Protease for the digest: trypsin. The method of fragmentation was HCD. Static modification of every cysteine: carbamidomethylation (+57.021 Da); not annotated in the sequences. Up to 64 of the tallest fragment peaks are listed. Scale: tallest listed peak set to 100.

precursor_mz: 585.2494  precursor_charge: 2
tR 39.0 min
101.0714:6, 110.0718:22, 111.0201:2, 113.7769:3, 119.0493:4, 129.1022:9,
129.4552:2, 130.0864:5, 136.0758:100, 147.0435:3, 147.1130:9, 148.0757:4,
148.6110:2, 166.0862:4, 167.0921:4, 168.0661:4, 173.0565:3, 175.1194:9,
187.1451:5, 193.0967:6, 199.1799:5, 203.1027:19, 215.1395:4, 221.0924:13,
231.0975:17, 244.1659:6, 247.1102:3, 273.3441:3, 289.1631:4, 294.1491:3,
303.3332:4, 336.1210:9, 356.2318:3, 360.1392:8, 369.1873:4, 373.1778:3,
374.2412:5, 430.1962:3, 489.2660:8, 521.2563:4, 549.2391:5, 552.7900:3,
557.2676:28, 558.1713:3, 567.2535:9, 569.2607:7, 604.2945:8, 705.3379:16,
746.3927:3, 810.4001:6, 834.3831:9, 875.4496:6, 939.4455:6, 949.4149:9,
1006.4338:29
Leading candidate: YGDETDDNIK 0.99
PTMs: none
Theoretical neutral mass: 1168.4884 Da
Precursor mass error: -3.6 ppm
Bonds covered: 8 of 9
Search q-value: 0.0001
Order taken from the database: N8-I9
What each peak is:
129.10 → y1-H2O
130.09 → y1-NH3
136.08 → Imm-Y
147.11 → y1
173.06 → internal-GD
193.10 → a2
203.10 → internal-ET-CO
221.09 → b2
231.10 → internal-ET
336.12 → b3
356.23 → y3-H2O
374.24 → y3
489.27 → y4
604.29 → y5
705.34 → y6
834.38 → y7
949.41 → y8
1006.43 → y9